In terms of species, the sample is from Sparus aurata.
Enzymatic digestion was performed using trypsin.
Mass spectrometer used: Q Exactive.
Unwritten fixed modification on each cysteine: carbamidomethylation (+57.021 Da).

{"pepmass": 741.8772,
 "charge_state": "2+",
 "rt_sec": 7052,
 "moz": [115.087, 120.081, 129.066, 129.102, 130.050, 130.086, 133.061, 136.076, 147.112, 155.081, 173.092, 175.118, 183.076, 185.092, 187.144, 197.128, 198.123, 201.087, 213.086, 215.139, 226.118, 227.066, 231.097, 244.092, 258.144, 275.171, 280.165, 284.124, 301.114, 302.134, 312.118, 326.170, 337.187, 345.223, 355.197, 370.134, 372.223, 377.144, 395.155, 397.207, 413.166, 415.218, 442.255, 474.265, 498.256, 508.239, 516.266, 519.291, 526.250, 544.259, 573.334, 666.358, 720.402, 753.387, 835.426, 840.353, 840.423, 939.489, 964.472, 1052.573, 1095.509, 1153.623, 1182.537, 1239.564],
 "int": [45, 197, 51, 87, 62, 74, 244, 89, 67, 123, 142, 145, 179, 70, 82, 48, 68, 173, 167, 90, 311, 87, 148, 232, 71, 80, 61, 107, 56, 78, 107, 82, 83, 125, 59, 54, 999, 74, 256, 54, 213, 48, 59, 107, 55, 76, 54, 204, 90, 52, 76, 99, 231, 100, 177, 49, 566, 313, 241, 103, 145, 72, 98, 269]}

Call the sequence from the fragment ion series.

The 2+ precursor ion, m/z 741.8772, has neutral mass 1481.740 Da.

Take water plus a proton (19.018) as the start and read the y series from the C-terminus:
y1 147.112: +128.094 = K
y2 275.171: +128.059 = Q
y3 372.223: +97.052 = P
y4 519.291: +147.068 = F
y5 666.358: +147.067 = F
y6 753.387: +87.029 = S
y7 840.423: +87.036 = S
y8 939.489: +99.066 = V
y9 1052.573: +113.084 = L/I
y10 1153.623: +101.050 = T
Intact peptide (MH+) less the final y ion: 329.12 = residues not identified by this step

We read the b series from the N-terminus, starting from a proton (1.007):
b2 201.087: +200.080 = a gap (could be A + E, in either order)
b ion 544.259: +343.172 = residues not identified by this step

From b 201.087, y 1153.623 and the neutral mass: 129.04 = E

Reading, N- to C-terminus: <gap 200.080>ETLVSSFFPQK (unresolved stretches are given as masses). Each L may be isoleucine.

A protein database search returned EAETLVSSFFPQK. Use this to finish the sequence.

200.080 Da is EA, whose residues add up to 200.080.
Peptide mass: 1481.740 Da (calculated).

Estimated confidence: 99%
Peak annotations: 372.223 y3 | 840.423 y7 | 939.489 y8 | 226.118 internal-PQ | 413.166 b4-18 | 519.291 y4 | 120.081 immonium F | 183.076 b2-18 | 201.087 b2 | 213.086 internal-ET-18 | 231.097 internal-ET | 173.092 a2 | 312.118 b3-18 | 1052.573 y9 | 753.387 y6 | 666.358 y5 | 526.250 b5-18 | 215.139 internal-TL | 129.102 y1-18 | 187.144 internal-TL-28 | 275.171 y2 | 302.134 a3 | 130.086 y1-17 | 1153.623 y10 | 258.144 y2-17 | 198.123 internal-PQ-28 | 147.112 y1 | 355.197 y3-17 | 516.266 a5 | 544.259 b5 | 415.218 internal-AETL | 197.128 internal-TL-18